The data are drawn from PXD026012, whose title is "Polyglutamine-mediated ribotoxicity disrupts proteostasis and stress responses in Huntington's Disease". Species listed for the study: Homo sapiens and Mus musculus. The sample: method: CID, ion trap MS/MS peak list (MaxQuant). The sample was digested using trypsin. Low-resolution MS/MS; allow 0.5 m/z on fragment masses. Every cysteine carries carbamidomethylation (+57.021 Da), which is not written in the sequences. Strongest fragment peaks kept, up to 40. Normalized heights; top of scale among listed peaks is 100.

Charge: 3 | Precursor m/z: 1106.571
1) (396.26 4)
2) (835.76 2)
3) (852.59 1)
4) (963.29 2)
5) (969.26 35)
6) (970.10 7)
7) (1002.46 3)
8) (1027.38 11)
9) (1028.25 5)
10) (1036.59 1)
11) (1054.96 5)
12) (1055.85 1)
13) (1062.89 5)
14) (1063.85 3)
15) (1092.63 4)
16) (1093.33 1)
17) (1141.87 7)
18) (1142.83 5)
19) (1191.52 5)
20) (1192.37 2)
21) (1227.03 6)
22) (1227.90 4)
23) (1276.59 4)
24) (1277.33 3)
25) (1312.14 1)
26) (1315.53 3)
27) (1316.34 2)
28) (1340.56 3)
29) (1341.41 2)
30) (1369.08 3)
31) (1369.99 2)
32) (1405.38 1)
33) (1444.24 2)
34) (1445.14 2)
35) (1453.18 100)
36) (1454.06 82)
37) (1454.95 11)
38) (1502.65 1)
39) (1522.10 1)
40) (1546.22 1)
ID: (carb)-LASVPAGGAVAVSAAPGSAAPAAGSAPAAAEEKKDEK (0.30)
Precursor neutral mass: 3316.691 Da
Peaks accounted for:
y33++	1453.18
y33+++	969.26
y22++	1027.38
y25++	1141.87
y27++	1227.03
y23++	1062.89
y26++	1191.52
b4-H2O+	396.26
y28++	1276.59
y31++	1369.08
y30++	1340.56
b12+	1036.59